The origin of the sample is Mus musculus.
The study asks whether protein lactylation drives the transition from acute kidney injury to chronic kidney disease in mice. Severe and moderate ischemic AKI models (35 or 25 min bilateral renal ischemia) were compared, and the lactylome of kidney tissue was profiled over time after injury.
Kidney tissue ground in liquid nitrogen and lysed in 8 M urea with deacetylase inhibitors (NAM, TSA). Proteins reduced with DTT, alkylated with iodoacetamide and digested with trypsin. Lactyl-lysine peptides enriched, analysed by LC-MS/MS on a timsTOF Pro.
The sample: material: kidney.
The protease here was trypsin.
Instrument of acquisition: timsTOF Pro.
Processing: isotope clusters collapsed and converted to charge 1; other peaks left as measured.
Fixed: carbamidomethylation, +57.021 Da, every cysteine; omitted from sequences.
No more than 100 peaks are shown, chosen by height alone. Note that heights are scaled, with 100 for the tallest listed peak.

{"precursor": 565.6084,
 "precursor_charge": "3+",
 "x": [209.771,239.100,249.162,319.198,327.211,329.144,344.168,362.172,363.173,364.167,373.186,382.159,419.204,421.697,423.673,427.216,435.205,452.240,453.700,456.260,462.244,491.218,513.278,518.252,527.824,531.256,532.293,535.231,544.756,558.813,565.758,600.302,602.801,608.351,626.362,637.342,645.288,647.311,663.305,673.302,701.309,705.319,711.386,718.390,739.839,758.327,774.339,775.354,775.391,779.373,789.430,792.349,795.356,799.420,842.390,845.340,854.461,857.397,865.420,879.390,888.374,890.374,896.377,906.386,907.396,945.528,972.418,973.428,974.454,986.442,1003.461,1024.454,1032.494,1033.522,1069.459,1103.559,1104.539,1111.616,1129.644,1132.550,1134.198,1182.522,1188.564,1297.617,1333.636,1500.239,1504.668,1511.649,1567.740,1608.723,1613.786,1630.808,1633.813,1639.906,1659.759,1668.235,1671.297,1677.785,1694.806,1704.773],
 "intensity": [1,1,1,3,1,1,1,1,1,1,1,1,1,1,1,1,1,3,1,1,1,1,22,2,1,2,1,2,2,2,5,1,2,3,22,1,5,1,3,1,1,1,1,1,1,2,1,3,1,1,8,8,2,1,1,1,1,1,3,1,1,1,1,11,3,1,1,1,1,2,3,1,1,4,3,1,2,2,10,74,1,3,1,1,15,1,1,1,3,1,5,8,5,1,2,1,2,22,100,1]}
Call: M(+15.99)K(+86.04)ETAENYLGHTAK
Probability correct: 0.60
Also possible: anything else, probability 0.40
Precursor neutral mass: 1693.803 Da
Fragment assignments: 319.198: y(3) | 344.168: b(2)-H2O | 362.172: b(2) | 452.240: y(8)++ | 453.700: b(7)++ | 456.260: y(4) | 491.218: b(3) | 513.278: y(5) | 535.231: b(8)++ | 602.801: y(11)++ | 608.351: y(6)-H2O | 626.362: y(6) | 645.288: b(5)-H2O | 663.305: b(5) | 774.339: b(6)-H2O | 789.430: y(7) | 792.349: b(6) | 842.390: b(7)-CH4SO | 888.374: b(7)-H2O | 906.386: b(7) | 907.396: b(7) 13C | 1032.494: y(9) | 1069.459: b(8) | 1103.559: y(10) | 1182.522: b(9) | 1333.636: y(12) | 1694.806: parent